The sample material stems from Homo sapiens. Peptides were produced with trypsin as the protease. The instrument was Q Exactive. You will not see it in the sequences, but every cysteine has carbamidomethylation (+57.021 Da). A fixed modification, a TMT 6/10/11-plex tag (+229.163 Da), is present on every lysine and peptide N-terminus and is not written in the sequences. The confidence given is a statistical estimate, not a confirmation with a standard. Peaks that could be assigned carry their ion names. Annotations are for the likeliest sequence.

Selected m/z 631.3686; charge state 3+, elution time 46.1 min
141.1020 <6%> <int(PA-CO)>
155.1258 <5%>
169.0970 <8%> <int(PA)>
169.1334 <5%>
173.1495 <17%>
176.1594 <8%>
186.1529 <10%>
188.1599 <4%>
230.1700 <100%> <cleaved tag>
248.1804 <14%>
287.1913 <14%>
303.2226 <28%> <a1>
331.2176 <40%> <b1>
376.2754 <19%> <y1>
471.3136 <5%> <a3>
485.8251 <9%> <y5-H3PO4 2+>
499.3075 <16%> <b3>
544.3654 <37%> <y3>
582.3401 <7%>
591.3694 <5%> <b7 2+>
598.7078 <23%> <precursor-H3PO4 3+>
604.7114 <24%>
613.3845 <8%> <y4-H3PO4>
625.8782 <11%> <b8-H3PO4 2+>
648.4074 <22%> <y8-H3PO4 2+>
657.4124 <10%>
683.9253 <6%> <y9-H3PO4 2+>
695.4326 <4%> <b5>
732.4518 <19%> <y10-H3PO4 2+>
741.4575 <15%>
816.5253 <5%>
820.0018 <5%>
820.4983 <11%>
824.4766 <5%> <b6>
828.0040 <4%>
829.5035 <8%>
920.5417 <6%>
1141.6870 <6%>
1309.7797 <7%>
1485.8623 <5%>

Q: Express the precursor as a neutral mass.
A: Taking the proton mass 1.00728 off the m/z and then multiplying by 3 gives 1891.084 Da.

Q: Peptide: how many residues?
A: 11 amino acid residues.

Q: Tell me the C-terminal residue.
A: Lysine (K)

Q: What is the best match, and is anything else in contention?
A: TPAPVEKS[Phospho]PAK
Conf.: firm

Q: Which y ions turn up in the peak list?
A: y1 and y3.

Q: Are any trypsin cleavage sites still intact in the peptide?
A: No cut occurred after K7, so the count is 1.